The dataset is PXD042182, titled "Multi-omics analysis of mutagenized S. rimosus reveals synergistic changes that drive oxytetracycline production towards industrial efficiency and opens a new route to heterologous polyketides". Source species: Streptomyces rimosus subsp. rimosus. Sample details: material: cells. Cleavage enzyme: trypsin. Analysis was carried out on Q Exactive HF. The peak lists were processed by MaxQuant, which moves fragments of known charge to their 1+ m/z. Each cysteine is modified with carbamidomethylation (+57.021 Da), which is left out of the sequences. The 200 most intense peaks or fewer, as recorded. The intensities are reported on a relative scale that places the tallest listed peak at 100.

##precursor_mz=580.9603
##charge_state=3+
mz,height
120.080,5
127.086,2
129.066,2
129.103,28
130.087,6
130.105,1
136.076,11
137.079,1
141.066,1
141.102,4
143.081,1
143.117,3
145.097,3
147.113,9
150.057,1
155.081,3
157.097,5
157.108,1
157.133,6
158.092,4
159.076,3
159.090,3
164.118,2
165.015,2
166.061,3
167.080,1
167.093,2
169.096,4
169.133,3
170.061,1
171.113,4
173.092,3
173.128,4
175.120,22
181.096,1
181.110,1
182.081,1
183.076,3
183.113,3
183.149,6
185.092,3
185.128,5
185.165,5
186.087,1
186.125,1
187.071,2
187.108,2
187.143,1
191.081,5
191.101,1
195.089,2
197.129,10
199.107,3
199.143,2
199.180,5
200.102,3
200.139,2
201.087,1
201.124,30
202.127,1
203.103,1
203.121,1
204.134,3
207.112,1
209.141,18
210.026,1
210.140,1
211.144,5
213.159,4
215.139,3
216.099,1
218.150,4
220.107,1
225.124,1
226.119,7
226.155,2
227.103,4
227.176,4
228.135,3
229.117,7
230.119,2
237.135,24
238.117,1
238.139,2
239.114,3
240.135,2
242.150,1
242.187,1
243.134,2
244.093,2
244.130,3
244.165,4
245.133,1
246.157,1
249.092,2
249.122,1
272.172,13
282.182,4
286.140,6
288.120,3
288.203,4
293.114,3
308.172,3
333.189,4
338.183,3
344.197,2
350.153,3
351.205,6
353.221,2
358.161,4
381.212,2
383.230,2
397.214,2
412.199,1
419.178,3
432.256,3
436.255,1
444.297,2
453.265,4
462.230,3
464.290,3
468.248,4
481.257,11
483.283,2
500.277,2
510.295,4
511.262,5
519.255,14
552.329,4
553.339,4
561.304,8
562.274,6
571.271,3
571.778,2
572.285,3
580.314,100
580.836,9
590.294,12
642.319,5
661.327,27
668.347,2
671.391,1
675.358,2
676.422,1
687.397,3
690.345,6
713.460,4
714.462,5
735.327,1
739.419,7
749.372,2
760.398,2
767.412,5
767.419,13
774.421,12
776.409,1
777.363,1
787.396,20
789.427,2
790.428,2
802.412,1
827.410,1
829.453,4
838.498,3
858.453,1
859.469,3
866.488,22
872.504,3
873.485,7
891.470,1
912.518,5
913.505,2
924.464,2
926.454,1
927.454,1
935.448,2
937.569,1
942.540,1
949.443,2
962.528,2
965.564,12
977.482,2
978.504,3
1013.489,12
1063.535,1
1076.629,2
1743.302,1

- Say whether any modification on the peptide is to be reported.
  The answer is no.

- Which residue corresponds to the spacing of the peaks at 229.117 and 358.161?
  A residue mass of 129.043, that of glutamate (E), matches the observed gap of 129.044.

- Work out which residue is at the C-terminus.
  Arginine (R)

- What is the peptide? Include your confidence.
  DIEIKEPEPEEGTVR
Posterior probability: 99%

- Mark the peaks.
  y1-H2O at 157.108 | y1-NH3 at 158.092 | y1 at 175.120 | a2 at 201.124 | a2 isotope at 202.127 | b2 at 229.117 | b2 isotope at 230.119 | b3 at 358.161 | y4 at 432.256 | y5 at 561.304 | y6 at 690.345 | y7 at 787.396 | y9 at 1013.489

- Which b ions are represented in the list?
  b2 and b3.

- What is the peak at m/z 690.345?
  m/z 690.345 = y6; the last 6 residues (EEGTVR), charge 1+.

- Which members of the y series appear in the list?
  y1, y4, y5, y6, y7 and y9.